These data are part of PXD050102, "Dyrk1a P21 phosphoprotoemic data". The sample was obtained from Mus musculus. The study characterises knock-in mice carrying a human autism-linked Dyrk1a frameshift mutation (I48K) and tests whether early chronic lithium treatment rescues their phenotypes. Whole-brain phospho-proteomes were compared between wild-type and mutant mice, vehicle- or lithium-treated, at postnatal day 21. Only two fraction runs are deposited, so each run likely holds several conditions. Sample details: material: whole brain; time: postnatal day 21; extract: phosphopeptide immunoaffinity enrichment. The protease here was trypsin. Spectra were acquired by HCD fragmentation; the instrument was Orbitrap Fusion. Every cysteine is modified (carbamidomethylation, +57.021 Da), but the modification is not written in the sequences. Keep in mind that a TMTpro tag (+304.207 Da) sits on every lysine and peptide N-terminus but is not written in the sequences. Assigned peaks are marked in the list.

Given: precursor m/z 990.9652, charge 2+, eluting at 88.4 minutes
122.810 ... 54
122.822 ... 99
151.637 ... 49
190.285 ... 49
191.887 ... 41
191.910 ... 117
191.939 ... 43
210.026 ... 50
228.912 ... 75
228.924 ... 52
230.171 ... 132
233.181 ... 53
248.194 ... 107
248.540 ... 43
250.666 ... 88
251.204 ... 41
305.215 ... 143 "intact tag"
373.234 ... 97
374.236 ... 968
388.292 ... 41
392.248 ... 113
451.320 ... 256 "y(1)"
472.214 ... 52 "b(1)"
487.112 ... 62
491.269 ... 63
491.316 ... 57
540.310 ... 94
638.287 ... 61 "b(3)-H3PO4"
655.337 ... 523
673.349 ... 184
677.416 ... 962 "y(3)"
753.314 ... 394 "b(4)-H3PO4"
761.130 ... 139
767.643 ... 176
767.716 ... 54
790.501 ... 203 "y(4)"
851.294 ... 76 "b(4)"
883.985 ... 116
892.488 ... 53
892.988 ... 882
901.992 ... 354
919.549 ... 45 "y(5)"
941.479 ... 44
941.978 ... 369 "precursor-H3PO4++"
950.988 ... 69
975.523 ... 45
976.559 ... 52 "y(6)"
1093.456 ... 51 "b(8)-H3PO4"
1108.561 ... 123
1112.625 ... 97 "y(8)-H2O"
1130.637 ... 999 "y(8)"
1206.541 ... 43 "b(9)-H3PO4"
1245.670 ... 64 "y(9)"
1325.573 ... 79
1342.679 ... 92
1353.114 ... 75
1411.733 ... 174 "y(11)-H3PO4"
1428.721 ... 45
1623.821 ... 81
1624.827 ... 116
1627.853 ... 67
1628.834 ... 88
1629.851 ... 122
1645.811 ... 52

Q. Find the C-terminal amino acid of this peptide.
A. Lysine, symbol K.

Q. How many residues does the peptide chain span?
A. Peptide length = 12 residues.

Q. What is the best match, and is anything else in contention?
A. {"S[Phospho]PS[Phospho]DPGGELPEK": "99%"}

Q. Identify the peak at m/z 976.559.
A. m/z 976.559 corresponds to y(6), i.e. the last 6 residues (GELPEK), charge 1+.

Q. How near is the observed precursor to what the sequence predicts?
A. The computed m/z is 990.9643; the error is therefore +1.0 ppm.